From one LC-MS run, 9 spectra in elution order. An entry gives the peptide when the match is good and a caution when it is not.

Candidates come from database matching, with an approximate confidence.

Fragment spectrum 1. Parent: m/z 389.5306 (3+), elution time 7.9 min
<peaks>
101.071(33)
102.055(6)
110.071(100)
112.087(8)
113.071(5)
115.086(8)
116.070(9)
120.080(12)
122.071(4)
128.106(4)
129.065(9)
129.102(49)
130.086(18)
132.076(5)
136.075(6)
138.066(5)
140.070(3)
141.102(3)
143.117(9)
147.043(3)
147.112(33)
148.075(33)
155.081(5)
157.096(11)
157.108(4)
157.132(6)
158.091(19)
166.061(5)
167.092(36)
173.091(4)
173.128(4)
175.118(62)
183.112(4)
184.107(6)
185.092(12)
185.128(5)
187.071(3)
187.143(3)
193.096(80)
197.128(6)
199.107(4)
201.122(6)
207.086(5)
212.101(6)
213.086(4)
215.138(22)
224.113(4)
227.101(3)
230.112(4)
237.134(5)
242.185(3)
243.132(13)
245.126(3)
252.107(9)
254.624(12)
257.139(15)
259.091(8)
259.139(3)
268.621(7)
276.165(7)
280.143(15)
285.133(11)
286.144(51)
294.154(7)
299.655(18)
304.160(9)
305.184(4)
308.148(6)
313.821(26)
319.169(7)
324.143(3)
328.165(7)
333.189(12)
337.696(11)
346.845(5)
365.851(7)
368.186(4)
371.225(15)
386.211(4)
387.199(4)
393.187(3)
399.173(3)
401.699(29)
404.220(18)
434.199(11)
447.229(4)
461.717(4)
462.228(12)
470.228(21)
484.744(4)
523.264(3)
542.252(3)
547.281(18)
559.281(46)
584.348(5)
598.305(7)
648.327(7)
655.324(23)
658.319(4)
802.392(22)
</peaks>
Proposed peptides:
- AGVHFGH(+57.02)QTR (0.90)
Elemental formula: C50H75N19O14
Measured neutral mass: 1165.570 Da
Order taken from the database: none
Peak identities:
101.07	a2
110.07	Imm-H
112.09	Imm-R-NH3
120.08	Imm-F
129.07	b2
157.11	y1-H2O
158.09	y1-NH3
175.12	y1
259.14	y2-NH3
276.17	y2
294.15	int(GVH)
299.66	y4^2
313.82	y7^3
328.17	y5^2
346.85	y8^3
365.85	y9^3
386.21	y3-H2O
387.20	y3-NH3
393.19	y6-NH3^2
399.17	int(FGH(+57.02))
401.70	y6^2
404.22	y3
461.72	y7-NH3^2
470.23	y7^2
598.31	y4
655.32	y5
802.39	y6

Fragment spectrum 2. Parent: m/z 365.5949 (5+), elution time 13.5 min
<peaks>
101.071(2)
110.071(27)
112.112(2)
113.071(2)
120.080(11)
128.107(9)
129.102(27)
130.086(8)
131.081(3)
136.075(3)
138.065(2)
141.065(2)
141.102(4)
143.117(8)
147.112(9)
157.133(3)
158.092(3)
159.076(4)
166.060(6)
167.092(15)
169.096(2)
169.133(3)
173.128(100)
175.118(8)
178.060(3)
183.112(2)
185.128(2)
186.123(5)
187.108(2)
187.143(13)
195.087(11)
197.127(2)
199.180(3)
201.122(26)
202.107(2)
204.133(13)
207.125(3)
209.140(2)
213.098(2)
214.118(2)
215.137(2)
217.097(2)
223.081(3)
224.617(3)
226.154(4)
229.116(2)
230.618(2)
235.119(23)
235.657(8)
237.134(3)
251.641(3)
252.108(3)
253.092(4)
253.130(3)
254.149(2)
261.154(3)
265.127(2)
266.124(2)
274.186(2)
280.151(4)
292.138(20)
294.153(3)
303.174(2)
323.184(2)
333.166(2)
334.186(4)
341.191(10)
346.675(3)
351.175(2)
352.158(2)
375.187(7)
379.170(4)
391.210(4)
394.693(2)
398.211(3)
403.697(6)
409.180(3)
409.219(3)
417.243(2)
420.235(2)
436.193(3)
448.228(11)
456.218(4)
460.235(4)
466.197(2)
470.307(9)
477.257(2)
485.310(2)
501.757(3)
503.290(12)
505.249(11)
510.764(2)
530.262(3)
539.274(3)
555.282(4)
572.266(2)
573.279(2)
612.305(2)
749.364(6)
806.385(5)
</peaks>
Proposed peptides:
- SLPHVNVGTIGH(+57.02)VDHGK (0.70)
Measured neutral mass: 1822.938 Da
Peak identities:
110.07	Imm-H
129.10	y1-H2O
130.09	y1-NH3
147.11	y1
173.13	a2
183.11	b2-H2O
186.12	y2-H2O
187.11	y2-NH3
201.12	b2
204.13	y2
334.19	int(PHV)
341.19	y3
351.18	int(HVN)
352.16	int(VDH)
375.19	y6^2
394.69	y7-H2O^2
403.70	y7^2
409.18	int(H(+57.02)VD)
448.23	int(PHVN)
456.22	y4
460.24	y8^2
501.76	y9-H2O^2
510.76	y9^2
530.26	y10-H2O^2
539.27	y10^2
555.28	y5
749.36	y6
806.39	y7

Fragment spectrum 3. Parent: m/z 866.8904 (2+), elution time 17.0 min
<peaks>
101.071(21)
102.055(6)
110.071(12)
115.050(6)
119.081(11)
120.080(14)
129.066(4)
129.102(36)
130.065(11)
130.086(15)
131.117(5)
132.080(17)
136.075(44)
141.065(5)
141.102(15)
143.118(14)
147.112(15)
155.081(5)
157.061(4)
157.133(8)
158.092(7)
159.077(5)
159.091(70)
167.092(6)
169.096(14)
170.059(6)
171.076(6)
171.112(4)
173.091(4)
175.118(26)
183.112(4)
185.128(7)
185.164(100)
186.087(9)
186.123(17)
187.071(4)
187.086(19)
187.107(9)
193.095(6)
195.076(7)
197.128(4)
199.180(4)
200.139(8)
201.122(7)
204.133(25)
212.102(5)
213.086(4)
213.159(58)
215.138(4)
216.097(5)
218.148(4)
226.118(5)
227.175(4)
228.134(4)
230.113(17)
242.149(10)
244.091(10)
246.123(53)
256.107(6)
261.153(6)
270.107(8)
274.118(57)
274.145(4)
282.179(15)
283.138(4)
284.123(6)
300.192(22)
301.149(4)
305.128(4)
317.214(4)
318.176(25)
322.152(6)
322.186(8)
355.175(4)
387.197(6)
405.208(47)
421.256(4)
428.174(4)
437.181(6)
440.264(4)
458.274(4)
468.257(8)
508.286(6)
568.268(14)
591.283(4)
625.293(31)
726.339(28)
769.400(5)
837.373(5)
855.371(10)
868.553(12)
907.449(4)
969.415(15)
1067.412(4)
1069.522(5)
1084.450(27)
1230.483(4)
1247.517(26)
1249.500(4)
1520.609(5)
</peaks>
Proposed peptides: unidentified
Measured neutral mass: 1731.766 Da

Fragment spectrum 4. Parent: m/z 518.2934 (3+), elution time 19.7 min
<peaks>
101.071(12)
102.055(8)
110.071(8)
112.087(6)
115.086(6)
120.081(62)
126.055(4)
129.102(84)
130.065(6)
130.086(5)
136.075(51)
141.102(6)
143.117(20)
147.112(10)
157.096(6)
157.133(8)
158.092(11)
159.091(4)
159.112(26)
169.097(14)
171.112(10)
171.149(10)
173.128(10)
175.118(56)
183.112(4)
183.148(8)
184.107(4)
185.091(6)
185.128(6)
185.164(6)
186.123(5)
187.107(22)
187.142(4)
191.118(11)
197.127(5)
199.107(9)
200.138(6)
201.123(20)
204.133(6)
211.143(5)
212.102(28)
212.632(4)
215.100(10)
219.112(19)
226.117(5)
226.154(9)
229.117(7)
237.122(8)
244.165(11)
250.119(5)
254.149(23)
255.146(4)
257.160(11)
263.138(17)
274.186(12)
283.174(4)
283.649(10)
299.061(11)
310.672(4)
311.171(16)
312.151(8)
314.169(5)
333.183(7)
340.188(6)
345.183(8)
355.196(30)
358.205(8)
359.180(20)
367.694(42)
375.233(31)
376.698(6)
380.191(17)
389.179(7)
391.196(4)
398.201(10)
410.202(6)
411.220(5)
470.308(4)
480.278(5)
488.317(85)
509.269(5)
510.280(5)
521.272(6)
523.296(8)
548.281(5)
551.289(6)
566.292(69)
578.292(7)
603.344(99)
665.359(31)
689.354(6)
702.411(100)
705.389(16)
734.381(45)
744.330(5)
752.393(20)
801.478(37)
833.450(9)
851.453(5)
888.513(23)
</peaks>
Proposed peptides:
- (+57.02)-VPTPNVSVVDLTVR (0.65)
Measured neutral mass: 1551.858 Da
Peak identities:
112.09	Imm-R-NH3
129.10	a1
157.10	b1
158.09	y1-NH3
159.11	int(VS-CO)
169.10	int(VS-H2O)
171.11	int(PT-CO)
173.13	int(TV-CO)
175.12	y1
183.11	int(TV-H2O)
184.11	int(PN-CO)
187.11	int(VS)
199.11	int(PT)
201.12	int(TV)
212.10	int(PN)
215.10	int(VD)
226.15	a2
229.12	int(DL)
254.15	b2
257.16	y2-NH3
274.19	y2
311.17	int(PNV)
314.17	int(VVD)
355.20	b3
358.21	y3-NH3
375.23	y3
398.20	int(PNVS)
410.20	int(PTPN)
470.31	y4-H2O
488.32	y4
509.27	int(PTPNV)
548.28	b5-H2O
566.29	b5
603.34	y5
665.36	b6
702.41	y6
734.38	b7-H2O
752.39	b7
801.48	y7
833.45	b8-H2O
851.45	b8
888.51	y8

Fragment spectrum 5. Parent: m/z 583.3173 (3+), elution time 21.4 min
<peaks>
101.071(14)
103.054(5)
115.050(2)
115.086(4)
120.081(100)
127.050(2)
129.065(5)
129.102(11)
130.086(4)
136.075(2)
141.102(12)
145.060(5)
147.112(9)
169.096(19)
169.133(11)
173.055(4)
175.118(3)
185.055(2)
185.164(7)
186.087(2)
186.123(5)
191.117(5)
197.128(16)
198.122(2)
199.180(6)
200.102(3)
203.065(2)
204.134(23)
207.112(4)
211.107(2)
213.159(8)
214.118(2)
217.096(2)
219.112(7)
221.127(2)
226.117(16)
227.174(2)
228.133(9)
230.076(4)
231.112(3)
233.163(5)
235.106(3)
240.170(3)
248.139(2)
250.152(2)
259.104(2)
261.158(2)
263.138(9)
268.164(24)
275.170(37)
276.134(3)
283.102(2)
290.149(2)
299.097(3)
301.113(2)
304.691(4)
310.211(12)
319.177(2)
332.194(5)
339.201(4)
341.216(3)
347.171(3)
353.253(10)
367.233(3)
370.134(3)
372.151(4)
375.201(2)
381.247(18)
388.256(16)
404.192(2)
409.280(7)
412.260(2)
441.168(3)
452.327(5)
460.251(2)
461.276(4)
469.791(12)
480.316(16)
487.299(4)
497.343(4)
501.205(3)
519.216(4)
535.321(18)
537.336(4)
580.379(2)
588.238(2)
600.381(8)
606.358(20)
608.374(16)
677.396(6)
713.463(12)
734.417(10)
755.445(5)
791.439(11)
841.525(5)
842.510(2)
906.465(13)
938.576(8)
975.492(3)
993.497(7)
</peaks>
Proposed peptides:
- APVIVQFSN(+0.98)GGAAFIAGK (0.99)
Elemental formula: C81H126N20O23
Measured neutral mass: 1746.930 Da
Order taken from the database: A1-P2
Peak identities:
101.07	Imm-Q
115.05	int(GG)
120.08	Imm-F
129.07	int(GA)
129.10	y1-H2O
130.09	y1-NH3
141.10	a2
145.06	int(N(+0.98)G-CO)
147.11	y1
169.10	b2
169.13	int(PV-CO)
173.06	int(N(+0.98)G)
185.06	int(SN(+0.98)-H2O)
185.16	int(VI-CO)
186.09	int(GGA)
186.12	y2-H2O
191.12	int(AF-CO)
197.13	int(PV)
200.10	int(GAA)
203.07	int(SN(+0.98))
204.13	y2
207.11	int(FS-CO)
213.16	int(VI)
217.10	int(FS-H2O)
219.11	int(AF)
228.13	int(VQ)
230.08	int(N(+0.98)GG)
233.16	int(FI-CO)
235.11	int(FS)
240.17	a3
248.14	int(QF-CO)
250.15	b3-H2O
261.16	int(FI)
268.16	b3
275.17	y3
276.13	int(QF)
290.15	int(AAF)
301.11	int(N(+0.98)GGA)
310.21	int(PVI)
332.19	int(AFI)
339.20	y7^2
341.22	int(IVQ)
347.17	int(GAAF)
353.25	a4
375.20	int(VQF)
381.25	b4
388.26	y4
409.28	int(PVIV)
480.32	b5
535.32	y5
537.34	int(PVIVQ)
580.38	a6
606.36	y6
608.37	b6
677.40	y7
734.42	y8
755.45	b7
791.44	y9
906.47	y10
975.49	y11-H2O
993.50	y11

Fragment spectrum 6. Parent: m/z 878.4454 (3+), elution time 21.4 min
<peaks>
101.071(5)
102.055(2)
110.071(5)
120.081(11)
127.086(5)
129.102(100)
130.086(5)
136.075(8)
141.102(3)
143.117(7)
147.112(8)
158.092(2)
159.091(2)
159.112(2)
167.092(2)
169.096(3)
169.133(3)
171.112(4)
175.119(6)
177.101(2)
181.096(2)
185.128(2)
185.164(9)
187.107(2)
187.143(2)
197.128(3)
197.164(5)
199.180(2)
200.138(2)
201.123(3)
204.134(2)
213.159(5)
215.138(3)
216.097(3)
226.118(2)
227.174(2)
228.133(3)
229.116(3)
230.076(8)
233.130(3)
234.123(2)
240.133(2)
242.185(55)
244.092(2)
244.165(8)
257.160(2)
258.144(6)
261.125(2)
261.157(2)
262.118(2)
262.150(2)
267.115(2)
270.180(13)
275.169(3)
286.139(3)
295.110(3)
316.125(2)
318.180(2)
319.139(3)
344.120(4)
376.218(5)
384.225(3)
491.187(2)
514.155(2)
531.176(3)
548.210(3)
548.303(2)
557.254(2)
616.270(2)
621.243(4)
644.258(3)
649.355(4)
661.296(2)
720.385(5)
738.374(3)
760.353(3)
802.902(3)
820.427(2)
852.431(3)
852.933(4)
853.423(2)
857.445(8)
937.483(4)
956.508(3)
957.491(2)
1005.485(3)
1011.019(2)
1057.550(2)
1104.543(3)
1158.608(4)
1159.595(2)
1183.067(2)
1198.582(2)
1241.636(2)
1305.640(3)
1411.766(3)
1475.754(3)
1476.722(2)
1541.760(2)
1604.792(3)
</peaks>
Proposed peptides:
- (+57.02)-VINDNFGIVEGLM(+15.99)TTVHATTATQK (0.70)
Measured neutral mass: 2632.314 Da
Peak identities:
101.07	Imm-Q
102.06	Imm-E
110.07	Imm-H
120.08	Imm-F
129.10	a1
130.09	y1-NH3
143.12	int(GI-CO)
147.11	y1
171.11	int(GI)
185.16	int(IV-CO)
200.14	int(IN-CO)
201.12	int(TV)
213.16	int(IV)
228.13	int(IN)
229.12	int(VE)
230.08	int(ND)
233.13	int(LM(+15.99)-CO)
234.12	int(NF-CO)
242.19	a2
257.16	y2-H2O
258.14	y2-NH3
261.13	int(LM(+15.99))
262.12	int(NF)
270.18	b2
275.17	y2
286.14	int(VEG)
318.18	int(FGI)
319.14	int(NFG)
344.12	int(NDN)
376.22	y3
384.23	b3
491.19	int(NDNF)
548.30	y5
649.36	y6
720.39	y7
738.37	y14^2
760.35	b6
802.90	y15^2
852.43	y16^2
852.93	y16^2 iso1
857.45	y8
937.48	y18^2
956.51	y9
1011.02	y19^2
1057.55	y10
1158.61	y11
1198.58	b11-NH3
1241.64	y12-CH4SO
1305.64	y12
1475.75	y14
1604.79	y15

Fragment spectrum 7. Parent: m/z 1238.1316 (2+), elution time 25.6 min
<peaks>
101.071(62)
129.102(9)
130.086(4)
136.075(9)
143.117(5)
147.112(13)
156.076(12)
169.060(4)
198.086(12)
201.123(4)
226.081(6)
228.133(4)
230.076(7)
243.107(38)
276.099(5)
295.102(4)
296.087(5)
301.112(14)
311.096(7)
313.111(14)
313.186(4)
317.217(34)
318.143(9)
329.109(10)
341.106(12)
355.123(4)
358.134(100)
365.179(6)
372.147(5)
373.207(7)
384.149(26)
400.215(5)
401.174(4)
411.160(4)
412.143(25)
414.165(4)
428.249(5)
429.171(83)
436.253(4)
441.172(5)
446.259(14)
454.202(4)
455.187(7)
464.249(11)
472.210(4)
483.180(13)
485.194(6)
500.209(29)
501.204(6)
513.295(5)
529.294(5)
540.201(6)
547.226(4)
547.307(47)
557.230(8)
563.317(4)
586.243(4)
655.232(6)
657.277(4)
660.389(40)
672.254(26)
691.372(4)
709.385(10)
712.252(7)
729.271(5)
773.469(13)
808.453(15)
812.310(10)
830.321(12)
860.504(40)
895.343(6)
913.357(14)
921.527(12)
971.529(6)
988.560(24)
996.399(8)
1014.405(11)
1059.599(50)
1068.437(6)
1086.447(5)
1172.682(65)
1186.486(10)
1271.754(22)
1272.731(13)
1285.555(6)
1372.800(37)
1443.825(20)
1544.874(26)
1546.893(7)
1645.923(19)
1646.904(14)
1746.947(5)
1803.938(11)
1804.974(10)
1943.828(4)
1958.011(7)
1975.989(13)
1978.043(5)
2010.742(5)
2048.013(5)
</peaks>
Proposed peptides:
- (+57.02)-ANDAAGDGTTTATVLAQSIITEGLK (0.25)
Measured neutral mass: 2474.249 Da
Peak identities:
101.07	a1
129.10	y1-H2O
130.09	y1-NH3
147.11	y1
201.12	int(TV)
226.08	b2-NH3
230.08	int(ND)
243.11	b2
301.11	int(NDA)
313.19	int(LAQ)
317.22	y3
341.11	b3-NH3
358.13	b3
372.15	int(NDAA)
373.21	int(TATV)
400.22	int(LAQS)
401.17	a4
411.16	b4-H2O
412.14	b4-NH3
428.25	y4-H2O
429.17	b4
446.26	y4
472.21	a5
483.18	b5-NH3
500.21	b5
529.29	y5-H2O
540.20	b6-NH3
547.31	y5
557.23	b6
655.23	b7-NH3
660.39	y6
672.25	b7
712.25	b8-NH3
729.27	b8
773.47	y7
812.31	b9-H2O
830.32	b9
860.50	y8
913.36	b10-H2O
971.53	y9-NH3
988.56	y9
1014.41	b11-H2O
1059.60	y10
1172.68	y11
1186.49	b13-H2O
1271.75	y12
1285.56	b14-H2O
1372.80	y13
1443.83	y14
1544.87	y15
1645.92	y16

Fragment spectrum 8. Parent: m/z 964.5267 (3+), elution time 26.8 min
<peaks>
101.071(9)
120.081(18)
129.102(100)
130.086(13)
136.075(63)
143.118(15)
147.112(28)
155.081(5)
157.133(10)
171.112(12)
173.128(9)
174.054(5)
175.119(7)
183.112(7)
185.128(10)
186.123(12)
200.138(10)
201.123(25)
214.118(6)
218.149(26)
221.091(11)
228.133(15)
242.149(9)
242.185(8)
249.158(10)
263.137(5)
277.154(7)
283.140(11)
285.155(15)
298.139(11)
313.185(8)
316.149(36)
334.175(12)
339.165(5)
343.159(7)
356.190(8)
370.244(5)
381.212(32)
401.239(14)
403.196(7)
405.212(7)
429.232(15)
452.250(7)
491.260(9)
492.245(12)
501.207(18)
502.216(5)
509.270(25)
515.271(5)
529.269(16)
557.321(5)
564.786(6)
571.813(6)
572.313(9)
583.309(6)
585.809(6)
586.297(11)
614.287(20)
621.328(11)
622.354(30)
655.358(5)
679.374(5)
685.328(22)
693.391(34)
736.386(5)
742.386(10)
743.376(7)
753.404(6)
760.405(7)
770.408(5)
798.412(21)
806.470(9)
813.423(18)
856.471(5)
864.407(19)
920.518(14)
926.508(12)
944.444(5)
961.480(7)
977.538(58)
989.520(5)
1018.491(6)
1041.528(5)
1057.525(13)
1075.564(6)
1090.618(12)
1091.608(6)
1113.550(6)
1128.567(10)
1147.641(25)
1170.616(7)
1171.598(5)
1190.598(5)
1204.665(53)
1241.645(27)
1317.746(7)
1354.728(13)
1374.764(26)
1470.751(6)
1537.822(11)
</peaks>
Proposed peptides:
- ISDIKPGQW(+31.99)IAIYGLGGLGNLALQYAK (0.85)
Elemental formula: C134H211N33O38
Measured neutral mass: 2890.558 Da
Order taken from the database: I1-S2, K5-W9
Peak identities:
101.07	Imm-Q
129.10	y1-H2O
130.09	y1-NH3
136.08	Imm-Y
143.12	int(GL-CO)
147.11	y1
155.08	int(PG)
157.13	int(IA-CO)
171.11	int(GL)
173.13	a2
183.11	b2-H2O
185.13	int(IA)
200.14	y2-H2O
201.12	b2
218.15	y2
221.09	int(YG)
228.13	int(NL)
242.15	int(LQ)
242.19	int(IK)
249.16	int(IY-CO)
277.15	int(IY)
283.14	int(PGQ)
285.16	int(LGN)
298.14	b3-H2O
313.19	int(ALQ)
316.15	b3
334.18	int(IYG)
356.19	int(GNLA)
381.21	y3
401.24	a4
403.20	int(W(+31.99)IA)
405.21	int(LQY)
429.23	b4
452.25	y8-NH3^2
491.26	y4-H2O
492.25	y4-NH3
501.21	int(PGQW(+31.99))
509.27	y4
529.27	b9^2
585.81	b10^2
614.29	int(PGQW(+31.99)I)
621.33	b11^2
622.35	y5
679.37	y14-NH3^2
685.33	int(PGQW(+31.99)IA)
693.39	y6
806.47	y7
920.52	y8
977.54	y9
1057.53	b9
1090.62	y10
1147.64	y11
1170.62	b10
1204.67	y12
1241.65	b11
1317.75	y13
1354.73	b12
1374.76	y14
1537.82	y15

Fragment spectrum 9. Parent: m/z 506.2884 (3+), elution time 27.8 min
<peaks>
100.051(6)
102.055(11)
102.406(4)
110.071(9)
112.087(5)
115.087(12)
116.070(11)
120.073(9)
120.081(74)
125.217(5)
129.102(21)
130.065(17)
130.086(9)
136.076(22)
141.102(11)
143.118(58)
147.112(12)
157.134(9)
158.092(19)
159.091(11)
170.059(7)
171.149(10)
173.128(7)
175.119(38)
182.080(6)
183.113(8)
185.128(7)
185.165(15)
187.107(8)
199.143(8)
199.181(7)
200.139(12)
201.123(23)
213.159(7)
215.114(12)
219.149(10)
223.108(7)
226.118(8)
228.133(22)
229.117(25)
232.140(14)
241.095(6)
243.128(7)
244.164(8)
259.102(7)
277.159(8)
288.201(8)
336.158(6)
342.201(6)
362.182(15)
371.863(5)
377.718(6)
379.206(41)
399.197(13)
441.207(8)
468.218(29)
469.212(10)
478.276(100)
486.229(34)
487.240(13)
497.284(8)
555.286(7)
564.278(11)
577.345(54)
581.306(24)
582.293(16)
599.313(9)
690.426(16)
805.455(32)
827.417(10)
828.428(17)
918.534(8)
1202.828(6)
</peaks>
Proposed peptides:
- (+57.02)-LGGNSLLDLVVFGR (0.75)
Measured neutral mass: 1515.843 Da
Peak identities:
112.09	Imm-R-NH3
120.08	Imm-F
143.12	a1
158.09	y1-NH3
171.15	int(VV-CO)
173.13	int(SL-CO)
175.12	y1
183.11	int(SL-H2O)
185.17	int(LV-CO)
199.14	int(VV)
200.14	a2
201.12	int(SL)
213.16	int(LV)
215.11	y2-NH3
228.13	b2
229.12	int(LD)
232.14	y2
259.10	int(GNS)
342.20	int(LLD)
362.18	y3-NH3
379.21	y3
399.20	b4
468.22	b5-H2O
478.28	y4
486.23	b5
577.35	y5
581.31	b6-H2O
582.29	b6-NH3
599.31	b6
690.43	y6
805.46	y7
827.42	b8
918.53	y8

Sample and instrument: The sample was digested using trypsin. Spectra from Q Exactive HF, fragmentation method HCD.